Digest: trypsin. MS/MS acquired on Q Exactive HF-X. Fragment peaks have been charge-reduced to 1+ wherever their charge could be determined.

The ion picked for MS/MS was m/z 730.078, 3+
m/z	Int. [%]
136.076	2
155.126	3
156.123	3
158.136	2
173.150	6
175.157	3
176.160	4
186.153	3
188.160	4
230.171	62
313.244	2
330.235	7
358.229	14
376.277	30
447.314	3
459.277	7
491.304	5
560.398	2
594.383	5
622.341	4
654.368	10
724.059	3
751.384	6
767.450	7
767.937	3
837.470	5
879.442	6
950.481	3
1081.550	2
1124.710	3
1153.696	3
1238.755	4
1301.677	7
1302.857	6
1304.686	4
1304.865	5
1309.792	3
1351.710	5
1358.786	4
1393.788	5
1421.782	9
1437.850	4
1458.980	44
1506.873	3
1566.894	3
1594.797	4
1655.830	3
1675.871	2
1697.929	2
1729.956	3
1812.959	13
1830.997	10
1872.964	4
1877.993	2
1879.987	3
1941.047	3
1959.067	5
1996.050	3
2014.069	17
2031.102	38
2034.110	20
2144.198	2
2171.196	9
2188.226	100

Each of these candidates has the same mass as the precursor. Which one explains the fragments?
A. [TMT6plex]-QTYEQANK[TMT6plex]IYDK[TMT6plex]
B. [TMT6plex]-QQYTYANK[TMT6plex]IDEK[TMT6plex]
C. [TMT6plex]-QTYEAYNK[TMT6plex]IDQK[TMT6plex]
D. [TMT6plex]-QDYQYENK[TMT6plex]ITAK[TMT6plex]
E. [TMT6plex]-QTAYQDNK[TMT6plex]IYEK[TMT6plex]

A ([TMT6plex]-QTYEQANK[TMT6plex]IYDK[TMT6plex]). The b and y ions that match come to 21 for A, 4 for B, 10 for C, 5 for D and 6 for E.

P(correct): 99%
Peak assignments: imm Y (136.076), cleaved tag (230.171), a1+ (330.235), b1+ (358.229), y1+ (376.277), b2+ (459.277), y2+ (491.304), b3+ (622.341), y3+ (654.368), b4+ (751.384), y4+ (767.450), b9++ (767.937), b5+ (879.442), b6+ (950.481), y5+ (1124.710), y6+ (1238.755), y7+ (1309.792), a8+ (1393.788), b8+ (1421.782), y8+ (1437.850), y9+ (1566.894), b10+ (1697.929), y10+ (1729.956), b11+ (1812.959), y11+ (1830.997), parent+ (2188.226)